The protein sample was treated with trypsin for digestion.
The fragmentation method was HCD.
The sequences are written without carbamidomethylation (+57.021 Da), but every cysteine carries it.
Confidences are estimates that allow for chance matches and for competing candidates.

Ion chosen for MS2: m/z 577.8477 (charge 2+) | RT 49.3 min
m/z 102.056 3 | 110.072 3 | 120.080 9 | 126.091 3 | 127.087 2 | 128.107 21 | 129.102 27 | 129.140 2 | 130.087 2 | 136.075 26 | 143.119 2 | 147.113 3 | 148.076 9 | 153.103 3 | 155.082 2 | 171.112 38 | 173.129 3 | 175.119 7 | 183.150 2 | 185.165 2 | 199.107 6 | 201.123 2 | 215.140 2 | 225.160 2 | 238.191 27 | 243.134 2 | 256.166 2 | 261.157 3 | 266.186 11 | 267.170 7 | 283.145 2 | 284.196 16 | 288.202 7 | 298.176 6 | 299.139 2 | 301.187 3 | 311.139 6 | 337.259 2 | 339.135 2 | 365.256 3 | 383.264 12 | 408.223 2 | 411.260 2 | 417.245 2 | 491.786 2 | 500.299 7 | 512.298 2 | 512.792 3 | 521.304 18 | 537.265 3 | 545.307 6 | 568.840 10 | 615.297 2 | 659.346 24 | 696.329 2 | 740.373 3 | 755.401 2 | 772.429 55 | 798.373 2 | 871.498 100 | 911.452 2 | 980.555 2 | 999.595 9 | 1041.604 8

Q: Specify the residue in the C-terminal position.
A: Arginine, symbol R.

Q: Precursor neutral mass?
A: From (m/z − 1.00728) × 2 we get 1153.681 Da.

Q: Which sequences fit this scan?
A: (ac)-IKVLNQELR 99%

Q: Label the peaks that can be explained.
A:
ion	m/z
imm. E	102.056
a_1	128.107
y_1	175.119
int EL-CO	215.140
int EL	243.134
b_2-H2O	266.186
b_2-NH3	267.170
b_2	284.196
y_2	288.202
b_3-H2O	365.256
b_3	383.264
y_3	417.245
y_8-NH3++	491.786
y_8++	500.299
y_4	545.307
precursor-H2O++	568.840
y_5	659.346
y_6-NH3	755.401
y_6	772.429
y_7	871.498
y_8	999.595

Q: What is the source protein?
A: Apolipoprotein D (APOD, P05090), residues 74 to 82.